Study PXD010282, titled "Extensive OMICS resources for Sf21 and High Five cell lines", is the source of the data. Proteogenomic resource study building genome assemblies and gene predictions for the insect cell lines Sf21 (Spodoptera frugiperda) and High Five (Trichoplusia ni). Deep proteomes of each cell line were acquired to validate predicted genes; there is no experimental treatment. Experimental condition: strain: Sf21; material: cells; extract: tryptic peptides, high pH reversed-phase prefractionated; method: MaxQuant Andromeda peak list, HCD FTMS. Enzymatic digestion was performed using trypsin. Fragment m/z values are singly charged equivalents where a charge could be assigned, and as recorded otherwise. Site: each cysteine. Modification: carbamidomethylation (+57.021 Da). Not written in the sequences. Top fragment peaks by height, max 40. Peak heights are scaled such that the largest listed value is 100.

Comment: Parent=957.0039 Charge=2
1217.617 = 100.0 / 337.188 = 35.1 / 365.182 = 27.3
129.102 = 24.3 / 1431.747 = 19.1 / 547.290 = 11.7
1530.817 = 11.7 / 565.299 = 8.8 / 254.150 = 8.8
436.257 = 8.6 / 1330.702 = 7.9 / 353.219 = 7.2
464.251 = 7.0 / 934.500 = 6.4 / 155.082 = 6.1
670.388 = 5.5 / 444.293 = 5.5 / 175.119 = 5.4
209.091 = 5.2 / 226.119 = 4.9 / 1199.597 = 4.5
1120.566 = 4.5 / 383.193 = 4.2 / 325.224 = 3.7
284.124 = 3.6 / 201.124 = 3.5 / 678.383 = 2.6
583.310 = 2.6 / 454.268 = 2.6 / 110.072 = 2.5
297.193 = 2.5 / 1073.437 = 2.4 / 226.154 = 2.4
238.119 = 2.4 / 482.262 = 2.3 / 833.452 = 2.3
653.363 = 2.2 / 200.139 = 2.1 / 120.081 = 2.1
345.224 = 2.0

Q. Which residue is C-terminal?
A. The residue is arginine (R).

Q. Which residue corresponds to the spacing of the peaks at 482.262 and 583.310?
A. The residue matching the gap of 101.048 is threonine (T), residue mass 101.048.

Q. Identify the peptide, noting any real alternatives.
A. EPGVVTIPGETYPEVGLR (99%)

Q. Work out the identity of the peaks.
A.
155.08,internal PG
175.12,y(1)
201.12,internal VT
209.09,b(2)-H2O
254.15,internal PGV
284.12,b(3)
345.22,y(3)
353.22,internal PGVV
365.18,b(4)-H2O
383.19,b(4)
444.29,y(4)
454.27,a(5)
464.25,b(5)-H2O
482.26,b(5)
565.30,b(6)-H2O
583.31,b(6)
653.36,y(6)-NH3
670.39,y(6)
678.38,b(7)-H2O
833.45,y(7)
934.50,y(8)
1120.57,y(10)
1199.60,y(11)-H2O
1217.62,y(11)
1330.70,y(12)
1431.75,y(13)
1530.82,y(14)

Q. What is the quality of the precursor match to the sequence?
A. The theoretical m/z is 957.0044, which gives an error of -0.5 ppm.